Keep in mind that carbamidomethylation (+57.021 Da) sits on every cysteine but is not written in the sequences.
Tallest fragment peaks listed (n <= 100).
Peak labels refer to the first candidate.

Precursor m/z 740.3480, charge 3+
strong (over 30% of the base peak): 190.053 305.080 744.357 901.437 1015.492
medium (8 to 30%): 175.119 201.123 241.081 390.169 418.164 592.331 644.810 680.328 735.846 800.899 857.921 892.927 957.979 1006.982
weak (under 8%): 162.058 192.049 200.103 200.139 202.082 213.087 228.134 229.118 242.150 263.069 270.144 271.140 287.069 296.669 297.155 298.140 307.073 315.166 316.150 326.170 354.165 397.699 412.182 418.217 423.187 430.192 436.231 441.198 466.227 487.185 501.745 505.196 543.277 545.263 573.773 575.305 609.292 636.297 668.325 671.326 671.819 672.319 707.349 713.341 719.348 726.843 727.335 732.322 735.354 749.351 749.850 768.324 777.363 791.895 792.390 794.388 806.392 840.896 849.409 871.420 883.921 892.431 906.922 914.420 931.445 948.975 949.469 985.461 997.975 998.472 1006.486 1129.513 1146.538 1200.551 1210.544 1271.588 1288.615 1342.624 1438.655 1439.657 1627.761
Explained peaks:
175.12 y(1) +R
592.33 y(4) +NFR
296.67 y(4)++
794.39 y(6) +SD
397.70 y(6)++
931.45 y(7) +H
466.23 y(7)++
501.75 y(8)++ +A
545.26 y(9)++ +S
1146.54 y(10) +G
573.77 y(10)++
609.29 y(11)++ +A
1288.62 y(12) +A
644.81 y(12)++
680.33 y(13)++ +A
744.36 y(14)++ +Q
800.90 y(15)++ +L
857.92 y(16)++ +N
901.44 y(17)++ +S
957.98 y(18)++ +L
1015.49 y(19)++ +D
190.05 b(1) +(+42.01)-M(+15.99)
305.08 b(2) +D
418.16 b(3) +L
505.20 b(4) +S
732.32 b(6) +NL
575.31 y(4)-NH3
777.36 y(6)-NH3
914.42 y(7)-NH3
985.46 y(8)-NH3
1129.51 y(10)-NH3
1200.55 y(11)-NH3
1271.59 y(12)-NH3
636.30 y(12)-NH3++
1342.62 y(13)-NH3
671.33 y(13)-H2O++
671.82 y(13)-NH3++
735.35 y(14)-H2O++
735.85 y(14)-NH3++
791.90 y(15)-H2O++
792.39 y(15)-NH3++
849.41 y(16)-NH3++
892.43 y(17)-H2O++
892.93 y(17)-NH3++
948.98 y(18)-H2O++
949.47 y(18)-NH3++
1006.49 y(19)-H2O++
1006.98 y(19)-NH3++
241.08 b(2)-CH4SO
287.07 b(2)-H2O
354.17 b(3)-CH4SO
441.20 b(4)-CH4SO
487.19 b(4)-H2O
668.33 b(6)-CH4SO
162.06 a(1)
390.17 a(3)
200.10 internal-QA
200.14 internal-NL-CO
201.12 internal-LS
202.08 internal-SN
228.13 internal-NL
229.12 internal-DL
242.15 internal-LQ
271.14 internal-QAA
297.16 internal-LSN-H2O
298.14 internal-DLS-H2O
315.17 internal-LSN
316.15 internal-DLS
418.22 internal-NFR
430.19 internal-DLSN
672.32 y(13)-NH3++ isotope
Possible peptides:
1. (+42.01)-M(+15.99)DLSNLQAAAGSAHSDNFRR [99%]
Elemental formula: C90H143N31O33S; Mass error: +1.6 ppm; Bonds covered: 16 of 19; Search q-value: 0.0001; Source protein: Large ribosomal subunit protein uL15 (rplO, C7GCY5); Precursor neutral mass: 2218.022 Da

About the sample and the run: The sample was prepared from Roseburia intestinalis L1-82. Sample conditions: strain: L1-82; genome: PRJNA30005; medium: YCFA with 0.5% glucose; time: mid-exponential phase. Protease for the digest: trypsin. Tandem mass spectra were obtained on Q Exactive by means of HCD fragmentation.